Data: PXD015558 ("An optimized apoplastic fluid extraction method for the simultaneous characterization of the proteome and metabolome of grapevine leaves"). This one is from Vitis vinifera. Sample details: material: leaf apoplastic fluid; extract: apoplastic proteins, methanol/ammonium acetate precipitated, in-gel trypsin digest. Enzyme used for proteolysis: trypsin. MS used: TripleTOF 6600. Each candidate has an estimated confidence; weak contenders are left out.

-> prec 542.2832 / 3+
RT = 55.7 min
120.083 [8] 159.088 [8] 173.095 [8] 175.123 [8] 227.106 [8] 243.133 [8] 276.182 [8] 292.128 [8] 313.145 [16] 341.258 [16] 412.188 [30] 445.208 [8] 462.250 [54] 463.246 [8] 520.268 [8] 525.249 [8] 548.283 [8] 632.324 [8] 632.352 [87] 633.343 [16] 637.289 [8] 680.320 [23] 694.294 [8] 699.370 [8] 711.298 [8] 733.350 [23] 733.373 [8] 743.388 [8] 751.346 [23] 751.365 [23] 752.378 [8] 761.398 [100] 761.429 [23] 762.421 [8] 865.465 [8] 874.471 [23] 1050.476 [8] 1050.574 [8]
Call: EPIPENALEGLWTR 99%
PTMs: none; Mass error: +1.3 ppm; Matched intensity: 66%; Bonds covered: 8 of 13; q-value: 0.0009; Neutral mass: 1623.828 Da
Interpreted peaks:
761.40  y6
632.35  y5
462.25  y3
412.19  internal-PENA
680.32  b6
733.35  b7-18
751.37  b7
874.47  y7
175.12  y1
227.11  b2
243.13  internal-LE
445.21  y3-17
463.25  y3 13C
548.28  b5-18
743.39  y6-18
752.38  b7 13C
1050.48  b10